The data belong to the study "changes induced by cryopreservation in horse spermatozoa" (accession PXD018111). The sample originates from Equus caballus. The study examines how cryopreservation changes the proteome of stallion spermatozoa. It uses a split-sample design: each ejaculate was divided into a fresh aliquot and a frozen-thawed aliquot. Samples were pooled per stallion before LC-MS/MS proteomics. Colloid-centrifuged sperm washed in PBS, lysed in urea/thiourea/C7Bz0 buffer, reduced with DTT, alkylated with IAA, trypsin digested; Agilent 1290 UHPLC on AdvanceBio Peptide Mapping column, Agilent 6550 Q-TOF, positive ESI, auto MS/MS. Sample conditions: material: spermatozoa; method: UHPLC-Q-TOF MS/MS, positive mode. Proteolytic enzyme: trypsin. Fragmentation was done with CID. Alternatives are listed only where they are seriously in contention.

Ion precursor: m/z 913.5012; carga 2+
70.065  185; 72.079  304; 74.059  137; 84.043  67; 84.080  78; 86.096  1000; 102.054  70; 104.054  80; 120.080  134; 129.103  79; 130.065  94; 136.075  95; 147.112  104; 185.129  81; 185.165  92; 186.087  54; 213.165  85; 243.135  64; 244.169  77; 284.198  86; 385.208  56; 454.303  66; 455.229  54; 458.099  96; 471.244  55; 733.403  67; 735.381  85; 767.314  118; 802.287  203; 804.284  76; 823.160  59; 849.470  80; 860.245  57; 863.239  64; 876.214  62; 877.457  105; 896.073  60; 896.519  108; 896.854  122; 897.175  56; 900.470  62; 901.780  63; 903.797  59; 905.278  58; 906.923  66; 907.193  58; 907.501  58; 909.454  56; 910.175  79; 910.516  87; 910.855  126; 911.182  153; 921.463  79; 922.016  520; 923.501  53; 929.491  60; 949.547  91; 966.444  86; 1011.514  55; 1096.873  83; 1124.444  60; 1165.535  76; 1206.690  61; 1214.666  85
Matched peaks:
y1 +K: 147.11
y2 +P: 244.17
y4 +PL: 454.30
y9: 949.55
y12 +LGS: 1206.69
b6: 733.40
b8 +GS: 877.46
y1-H2O: 129.10
imm(P): 70.07
imm(V): 72.08
imm(K-NH3): 84.08
imm(L/I): 86.10
imm(M): 104.05
imm(F): 120.08
Best match: LFEMVLGSPPDSVPLPK
Confidence: good, 90%
Formula: C85H136N18O24S | Calculated monoisotopic mass: 1824.9696 Da | Error: +10.0 ppm | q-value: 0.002 | Source protein: MICOS complex subunit MIC60 (IMMT, F6R6Y0) | Location: 85-101 | Taxon: Equus caballus | Precursor neutral mass: 1824.988 Da | Order taken from the database: L1-V5, G7-S8, P9-V13, P14-L15